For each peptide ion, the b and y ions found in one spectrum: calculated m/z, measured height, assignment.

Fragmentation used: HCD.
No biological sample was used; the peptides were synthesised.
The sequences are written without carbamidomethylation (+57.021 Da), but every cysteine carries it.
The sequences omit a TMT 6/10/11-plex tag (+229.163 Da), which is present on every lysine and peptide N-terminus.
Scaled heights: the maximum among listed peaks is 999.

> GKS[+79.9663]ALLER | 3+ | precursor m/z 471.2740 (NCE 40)
175.119 999 y1
287.192 40 b1
304.162 80 y2
322.728 120 b2++
406.228 30 b3++
417.246 120 y3
441.746 50 b4++
498.288 110 b5++
530.330 80 y4
554.830 20 b6++
601.367 160 y5

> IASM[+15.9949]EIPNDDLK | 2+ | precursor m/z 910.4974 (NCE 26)
343.254 360 b1
376.276 293 y1
414.291 213 b2
489.360 693 y2
501.323 107 b3
604.387 426 y3
648.359 67 b4
719.414 40 y4
777.401 240 b5
890.485 559 b6
930.509 999 y6
1043.593 146 y7
1101.581 13 b8
1172.636 67 y8
1216.608 107 b9
1319.671 27 y9
1331.635 186 b10
1406.703 67 y10
1444.719 40 b11
1477.741 93 y11

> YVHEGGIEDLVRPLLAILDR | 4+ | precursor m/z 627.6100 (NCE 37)
175.119 539 y1
315.184 669 b3++
379.705 280 b4++
393.234 240 b1
403.230 40 y3
408.216 260 b5++
436.727 440 b6++
492.302 999 b2
516.314 70 y4
533.289 40 b12+++
557.790 40 b8++
583.374 60 y10++
587.351 90 y5
615.304 240 b9++
629.361 310 b3
639.916 480 y11++
671.846 40 b10++
672.713 50 y18+++
697.430 260 y12++
700.435 40 y6
758.403 30 b4
761.951 460 y13++
778.440 40 b19+++
818.493 150 y14++
847.004 180 y15++
872.446 50 b6
875.515 839 y16++
910.572 230 y8
940.036 370 y17++